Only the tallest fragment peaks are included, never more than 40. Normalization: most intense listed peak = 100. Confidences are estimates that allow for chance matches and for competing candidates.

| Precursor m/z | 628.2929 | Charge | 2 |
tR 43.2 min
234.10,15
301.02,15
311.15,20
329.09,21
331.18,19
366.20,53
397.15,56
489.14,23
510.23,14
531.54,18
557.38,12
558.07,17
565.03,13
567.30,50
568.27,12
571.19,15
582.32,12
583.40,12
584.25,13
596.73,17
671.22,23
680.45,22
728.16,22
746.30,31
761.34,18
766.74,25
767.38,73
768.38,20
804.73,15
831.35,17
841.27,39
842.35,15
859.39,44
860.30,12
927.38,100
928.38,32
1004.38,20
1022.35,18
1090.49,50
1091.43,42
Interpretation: [Formyl]-HYC[Carbamidomethyl]SLGIYSK 0.90
Monoisotopic mass: 1254.5703 Da | Error: +0.7 ppm | Bond coverage: 8 of 9 | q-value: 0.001 | Neutral mass: 1254.571 Da
Annotated peaks: 927.38 -> y(8) | 767.38 -> y(7) | 397.15 -> y(3) | 1090.49 -> y(9) | 567.30 -> y(5) | 859.39 -> b(7) | 1091.43 -> y(9) isotope | 841.27 -> b(7)-H2O | 928.38 -> y(8) isotope | 746.30 -> b(6) | 671.22 -> b(5)-H2O | 489.14 -> b(3) | 728.16 -> b(6)-H2O | 680.45 -> y(6) | 329.09 -> b(2) | 311.15 -> b(2)-H2O | 1004.38 -> b(8)-H2O | 768.38 -> y(7) isotope | 1022.35 -> b(8) | 831.35 -> a(7) | 558.07 -> b(4)-H2O | 842.35 -> b(7)-H2O isotope | 234.10 -> y(2) | 301.02 -> a(2) | 510.23 -> y(4) | 568.27 -> y(5) isotope | 860.30 -> b(7) isotope

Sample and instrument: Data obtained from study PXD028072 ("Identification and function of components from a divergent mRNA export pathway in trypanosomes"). The sample material stems from Trypanosoma cruzi Dm28c. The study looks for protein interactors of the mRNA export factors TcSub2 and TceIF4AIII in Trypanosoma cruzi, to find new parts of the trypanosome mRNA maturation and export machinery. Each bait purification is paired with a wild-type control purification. Conditions of this sample: strain: Dm28c; treatment: pull-down bait TcSub2. Digested with trypsin. The peptides were measured on LTQ Orbitrap XL ETD. MS2 resolution: low (0.5 m/z tolerance).